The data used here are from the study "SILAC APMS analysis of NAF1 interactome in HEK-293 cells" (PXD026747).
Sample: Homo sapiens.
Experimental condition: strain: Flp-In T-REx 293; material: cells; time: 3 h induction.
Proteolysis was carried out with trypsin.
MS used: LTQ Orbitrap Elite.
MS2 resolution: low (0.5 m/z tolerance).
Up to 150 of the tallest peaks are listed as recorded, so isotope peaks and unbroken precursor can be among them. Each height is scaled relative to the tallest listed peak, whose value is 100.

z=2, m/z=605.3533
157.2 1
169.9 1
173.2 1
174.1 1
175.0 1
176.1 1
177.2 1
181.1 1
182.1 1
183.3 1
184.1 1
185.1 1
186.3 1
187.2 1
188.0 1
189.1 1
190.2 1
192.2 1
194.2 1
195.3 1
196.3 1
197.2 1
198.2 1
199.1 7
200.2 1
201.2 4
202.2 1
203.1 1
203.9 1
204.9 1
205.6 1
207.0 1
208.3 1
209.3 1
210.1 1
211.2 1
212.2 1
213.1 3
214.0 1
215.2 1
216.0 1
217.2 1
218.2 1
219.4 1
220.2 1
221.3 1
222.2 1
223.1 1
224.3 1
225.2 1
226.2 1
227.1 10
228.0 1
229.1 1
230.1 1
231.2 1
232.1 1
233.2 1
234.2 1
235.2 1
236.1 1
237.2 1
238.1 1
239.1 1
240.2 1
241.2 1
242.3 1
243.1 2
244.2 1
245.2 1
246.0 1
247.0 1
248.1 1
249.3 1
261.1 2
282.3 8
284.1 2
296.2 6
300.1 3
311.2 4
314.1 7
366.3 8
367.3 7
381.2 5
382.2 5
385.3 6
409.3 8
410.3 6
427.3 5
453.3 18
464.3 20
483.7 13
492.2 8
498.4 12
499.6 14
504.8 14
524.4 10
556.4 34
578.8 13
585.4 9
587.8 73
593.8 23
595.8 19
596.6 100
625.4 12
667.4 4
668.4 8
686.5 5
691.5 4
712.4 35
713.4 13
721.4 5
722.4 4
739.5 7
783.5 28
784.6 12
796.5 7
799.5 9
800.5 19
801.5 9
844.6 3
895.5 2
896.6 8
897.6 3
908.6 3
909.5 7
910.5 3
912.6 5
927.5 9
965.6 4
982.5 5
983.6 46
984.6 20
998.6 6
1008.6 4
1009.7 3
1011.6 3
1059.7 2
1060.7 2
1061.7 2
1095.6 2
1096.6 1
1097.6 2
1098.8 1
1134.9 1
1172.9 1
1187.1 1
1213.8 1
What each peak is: 366.3 y3+, 453.3 y4+, 524.4 y5+, 625.4 y6+, 712.4 y7+, 783.5 y8+, 896.6 y9+, 983.6 y10+, 227.1 b2+, 314.1 b3+, 427.3 b4+, 498.4 b5+, 585.4 b6+, 686.5 b7+, 844.6 b9+, 1059.7 b11+, 965.6 y10-H2O+, 296.2 b3-H2O+, 409.3 b4-H2O+, 668.4 b7-H2O+, 739.5 b8-H2O+, 596.6 precursor-H2O++, 713.4 y7+ iso1, 784.6 y8+ iso1, 897.6 y9+ iso1, 984.6 y10+ iso1, 1060.7 b11+ iso1
Hits:
* LLSLASTASSQK[Label:2H(4)] (99%)
Modified residues: a SILAC label on K12 | Monoisotopic mass: 1208.6914 Da | Precursor mass error: +0.5 ppm | Intensity explained: 47% | Backbone bonds with an ion: 9 of 11 | Precursor neutral mass: 1208.692 Da | Order not shown by the fragments: S10-Q11